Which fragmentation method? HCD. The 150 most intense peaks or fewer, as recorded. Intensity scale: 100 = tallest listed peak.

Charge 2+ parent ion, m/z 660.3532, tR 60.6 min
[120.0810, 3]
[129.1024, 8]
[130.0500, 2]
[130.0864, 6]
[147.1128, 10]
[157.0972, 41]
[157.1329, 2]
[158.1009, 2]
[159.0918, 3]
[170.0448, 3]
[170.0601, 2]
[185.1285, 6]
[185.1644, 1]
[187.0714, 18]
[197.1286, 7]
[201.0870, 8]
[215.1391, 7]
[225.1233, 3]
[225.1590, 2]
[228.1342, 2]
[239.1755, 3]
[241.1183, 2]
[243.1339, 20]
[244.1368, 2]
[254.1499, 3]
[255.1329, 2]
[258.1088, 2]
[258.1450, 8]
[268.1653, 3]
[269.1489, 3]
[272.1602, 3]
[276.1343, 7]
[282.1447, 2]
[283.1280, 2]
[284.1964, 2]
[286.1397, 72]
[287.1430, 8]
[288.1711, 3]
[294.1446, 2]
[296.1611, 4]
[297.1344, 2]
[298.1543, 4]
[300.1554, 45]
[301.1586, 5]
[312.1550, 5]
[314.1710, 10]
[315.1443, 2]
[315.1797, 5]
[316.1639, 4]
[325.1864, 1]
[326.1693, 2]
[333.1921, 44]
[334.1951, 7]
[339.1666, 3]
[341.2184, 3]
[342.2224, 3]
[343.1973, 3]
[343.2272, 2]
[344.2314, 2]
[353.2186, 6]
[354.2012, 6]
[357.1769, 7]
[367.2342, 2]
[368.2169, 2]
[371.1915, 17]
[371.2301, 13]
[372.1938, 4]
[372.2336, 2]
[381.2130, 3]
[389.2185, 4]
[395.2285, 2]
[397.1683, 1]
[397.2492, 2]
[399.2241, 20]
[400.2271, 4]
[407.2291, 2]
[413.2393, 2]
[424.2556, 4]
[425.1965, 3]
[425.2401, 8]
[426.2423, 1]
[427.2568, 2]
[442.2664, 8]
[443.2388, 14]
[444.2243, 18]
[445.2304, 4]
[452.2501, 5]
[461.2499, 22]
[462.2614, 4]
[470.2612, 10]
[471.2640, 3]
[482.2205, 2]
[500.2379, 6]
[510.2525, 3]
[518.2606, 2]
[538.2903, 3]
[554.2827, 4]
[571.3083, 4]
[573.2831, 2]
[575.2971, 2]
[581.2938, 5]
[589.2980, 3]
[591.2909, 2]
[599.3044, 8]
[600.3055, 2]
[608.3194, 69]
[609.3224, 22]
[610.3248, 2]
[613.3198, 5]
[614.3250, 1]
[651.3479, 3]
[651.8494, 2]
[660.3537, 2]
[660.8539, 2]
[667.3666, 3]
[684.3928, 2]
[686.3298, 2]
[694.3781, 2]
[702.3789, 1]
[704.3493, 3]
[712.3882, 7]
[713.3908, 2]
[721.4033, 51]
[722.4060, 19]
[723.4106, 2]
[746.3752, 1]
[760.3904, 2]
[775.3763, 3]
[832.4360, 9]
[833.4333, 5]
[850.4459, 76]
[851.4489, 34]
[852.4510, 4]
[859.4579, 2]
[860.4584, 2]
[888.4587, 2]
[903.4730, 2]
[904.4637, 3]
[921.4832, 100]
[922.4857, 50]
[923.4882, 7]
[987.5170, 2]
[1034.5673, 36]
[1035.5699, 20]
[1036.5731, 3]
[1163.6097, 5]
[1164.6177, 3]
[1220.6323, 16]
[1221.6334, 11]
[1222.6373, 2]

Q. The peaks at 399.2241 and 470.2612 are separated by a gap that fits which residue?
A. The spacing comes out at 71.0371. That corresponds to alanine (A), residue mass 71.0371.

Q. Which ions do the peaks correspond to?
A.
y1 +K 147.1128
y2 +W 333.1921
y3 +Q 461.2499
y4 +F 608.3194
y5 +L 721.4033
y6 +E 850.4459
y7 +A 921.4832
y8 +L 1034.5673
y9 +E 1163.6097
y10 +G 1220.6323
b2 +VG 157.0972
b3 +E 286.1397
b4 +L 399.2241
b5 +A 470.2612
b6 +E 599.3044
b7 +L 712.3882
b8 +F 859.4579
b9 +Q 987.5170
y1-NH3 130.0864
y2-H2O 315.1797
y2-NH3 316.1639
y3-H2O 443.2388
y3-NH3 444.2243
y4-NH3 591.2909
y6-H2O 832.4360
y7-H2O 903.4730
y7-NH3 904.4637
b4-H2O 381.2130
b5-H2O 452.2501
b6-H2O 581.2938
b7-H2O 694.3781
a2 129.1024
a3 258.1450
a4 371.2301
a5 442.2664
a6 571.3083
a7 684.3928
precursor-H2O 2+ 651.3479
precursor 2+ 660.3537
internal-LA-CO 157.1329
internal-LA 185.1285
internal-GE 187.0714
internal-AE 201.0870
internal-EL-CO 215.1391
internal-EL-H2O 225.1233
internal-EL 243.1339
internal-FQ 276.1343
internal-GEL-H2O 282.1447
internal-ELA-H2O 296.1611
internal-GEL 300.1554
internal-ELA 314.1710
internal-QW 315.1443
internal-GELA 371.1915
internal-LFQ 389.2185
internal-LAEL 427.2568
internal-ELFQ 518.2606
internal-LFQW 575.2971
imm F 120.0810
imm W 159.0918
b2 13C 158.1009
internal-EL 13C 244.1368
b3 13C 287.1430
internal-GEL 13C 301.1586
y2 13C 334.1951
internal-GELA 13C 372.1938
a4 13C 372.2336
b4 13C 400.2271
y3-NH3 13C 445.2304
b5 13C 471.2640
b6 13C 600.3055
y4 13C 609.3224
y4 13C2 610.3248
precursor-H2O 2+ 13C 651.8494
precursor 2+ 13C 660.8539
b7 13C 713.3908
y5 13C 722.4060
y5 13C2 723.4106
y6-H2O 13C 833.4333
y6 13C 851.4489
y6 13C2 852.4510
b8 13C 860.4584
y7 13C 922.4857
y7 13C2 923.4882
y8 13C 1035.5699
y8 13C2 1036.5731
y9 13C 1164.6177
y10 13C 1221.6334
y10 13C2 1222.6373

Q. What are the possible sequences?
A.
1. VGELAELFQWK (0.99)

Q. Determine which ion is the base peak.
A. You are looking at y7 at m/z 921.4832, which corresponds to the last 7 residues (AELFQWK), charge 1+.

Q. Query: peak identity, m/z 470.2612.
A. mz=470.2612; ion=b5; description=the first 5 residues (VGELA), charge 1+

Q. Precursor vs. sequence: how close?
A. Taking 660.3533 as the calculated m/z, the error equals -0.2 ppm.